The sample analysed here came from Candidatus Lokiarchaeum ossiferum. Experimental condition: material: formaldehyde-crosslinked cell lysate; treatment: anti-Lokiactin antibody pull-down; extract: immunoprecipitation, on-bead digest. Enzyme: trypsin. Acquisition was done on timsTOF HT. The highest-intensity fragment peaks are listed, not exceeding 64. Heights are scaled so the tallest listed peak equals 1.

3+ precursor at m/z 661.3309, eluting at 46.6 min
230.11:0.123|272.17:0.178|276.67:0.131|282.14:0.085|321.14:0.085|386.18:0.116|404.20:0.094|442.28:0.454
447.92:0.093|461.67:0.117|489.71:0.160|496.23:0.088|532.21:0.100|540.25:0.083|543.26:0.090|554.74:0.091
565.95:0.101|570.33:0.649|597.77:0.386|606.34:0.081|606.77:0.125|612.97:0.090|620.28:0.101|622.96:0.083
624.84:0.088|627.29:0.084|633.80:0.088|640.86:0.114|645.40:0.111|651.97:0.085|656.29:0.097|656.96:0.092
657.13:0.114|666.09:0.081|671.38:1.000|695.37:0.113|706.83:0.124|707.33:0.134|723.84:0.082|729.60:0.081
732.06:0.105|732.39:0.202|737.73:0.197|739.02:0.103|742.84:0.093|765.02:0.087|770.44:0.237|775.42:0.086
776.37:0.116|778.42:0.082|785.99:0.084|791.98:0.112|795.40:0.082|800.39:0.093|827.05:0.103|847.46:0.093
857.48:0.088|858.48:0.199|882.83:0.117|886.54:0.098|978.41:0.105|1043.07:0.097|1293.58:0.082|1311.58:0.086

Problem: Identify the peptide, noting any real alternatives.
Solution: TFHYAGVSDFSVTQGLPR, 99%

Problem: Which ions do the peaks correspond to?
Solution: {"272.17": "y2 +PR", "442.28": "y4 +GL", "570.33": "y5 +Q", "671.38": "y6 +T", "770.44": "y7 +V", "857.48": "y8 +S", "386.18": "b3 +TFH", "620.28": "b5 +YA", "776.37": "b7 +GV", "489.71": "b9++ +SD", "606.77": "b11++ +FS", "1311.58": "b12 +V", "706.83": "b13++ +T", "597.77": "b11-H2O++", "1293.58": "b12-H2O", "230.11": "internal-TQ", "707.33": "b13++ isotope"}

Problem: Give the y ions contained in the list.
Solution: y2, y4, y5, y6, y7 and y8.

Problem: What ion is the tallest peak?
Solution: The peak at m/z 671.38 is y6: the last 6 residues (TQGLPR), charge 1+.

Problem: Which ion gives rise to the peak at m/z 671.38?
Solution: What appears at m/z 671.38 is y6, namely the last 6 residues (TQGLPR), charge 1+.